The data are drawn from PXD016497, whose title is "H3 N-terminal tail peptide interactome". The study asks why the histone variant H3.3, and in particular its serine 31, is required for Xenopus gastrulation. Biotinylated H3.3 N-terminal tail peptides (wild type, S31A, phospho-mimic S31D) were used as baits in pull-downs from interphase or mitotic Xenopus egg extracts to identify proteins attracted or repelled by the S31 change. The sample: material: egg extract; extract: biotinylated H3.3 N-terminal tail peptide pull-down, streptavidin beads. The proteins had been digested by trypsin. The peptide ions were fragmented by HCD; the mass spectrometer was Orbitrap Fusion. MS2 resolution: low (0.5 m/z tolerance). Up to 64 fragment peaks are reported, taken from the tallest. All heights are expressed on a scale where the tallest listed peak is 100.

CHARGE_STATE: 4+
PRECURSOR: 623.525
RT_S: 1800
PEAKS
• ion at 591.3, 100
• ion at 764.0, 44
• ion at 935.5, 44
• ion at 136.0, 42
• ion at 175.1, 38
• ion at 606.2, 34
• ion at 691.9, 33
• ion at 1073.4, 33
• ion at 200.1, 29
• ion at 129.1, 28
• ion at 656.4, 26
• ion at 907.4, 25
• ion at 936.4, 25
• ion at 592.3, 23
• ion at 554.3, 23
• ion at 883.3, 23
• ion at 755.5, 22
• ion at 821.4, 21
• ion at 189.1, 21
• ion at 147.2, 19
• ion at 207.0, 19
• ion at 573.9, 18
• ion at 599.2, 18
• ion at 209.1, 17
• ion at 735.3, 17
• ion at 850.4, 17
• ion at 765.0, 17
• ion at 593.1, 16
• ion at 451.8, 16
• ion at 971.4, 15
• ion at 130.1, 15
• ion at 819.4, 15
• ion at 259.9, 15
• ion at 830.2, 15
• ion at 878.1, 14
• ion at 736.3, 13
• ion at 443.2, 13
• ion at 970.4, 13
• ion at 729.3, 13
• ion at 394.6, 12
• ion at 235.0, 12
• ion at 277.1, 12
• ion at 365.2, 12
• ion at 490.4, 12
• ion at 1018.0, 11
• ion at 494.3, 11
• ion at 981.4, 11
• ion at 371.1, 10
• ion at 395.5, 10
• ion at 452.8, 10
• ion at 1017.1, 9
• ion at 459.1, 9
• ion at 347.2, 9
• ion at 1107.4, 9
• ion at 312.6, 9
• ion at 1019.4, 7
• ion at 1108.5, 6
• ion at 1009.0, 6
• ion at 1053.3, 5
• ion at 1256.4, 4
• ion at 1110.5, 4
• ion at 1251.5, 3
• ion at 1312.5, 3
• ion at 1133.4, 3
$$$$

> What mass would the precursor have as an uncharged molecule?
The m/z less the proton mass (1.00728), all multiplied by 4, is 2490.071 Da.

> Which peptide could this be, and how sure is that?
GMAQAYGGGGDGSAGFHSGHFVHMR
Reliability: confident

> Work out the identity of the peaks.
* 136.0 = Y immonium
* 175.1 = y1+
* 189.1 = b2+
* 259.9 = b3+
* 371.1 = b4-NH3+
* 443.2 = y3+
* 459.1 = b5+
* 554.3 = y9++
* 656.4 = y11++
* 691.9 = y12++
* 735.3 = y13++
* 764.0 = y14++
* 821.4 = y15++
* 850.4 = b10+
* 883.3 = y7+
* 907.4 = y18++
* 935.5 = y19++
* 970.4 = y8+
* 1017.1 = y20++
* 1107.4 = y9+
* 1108.5 = y9+ M+1

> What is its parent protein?
Heterogeneous nuclear ribonucleoprotein H3 isoform X1 (hnrnph3.S, A0A1L8FER8), residues 263 to 287.

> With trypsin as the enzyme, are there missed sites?
No site was missed.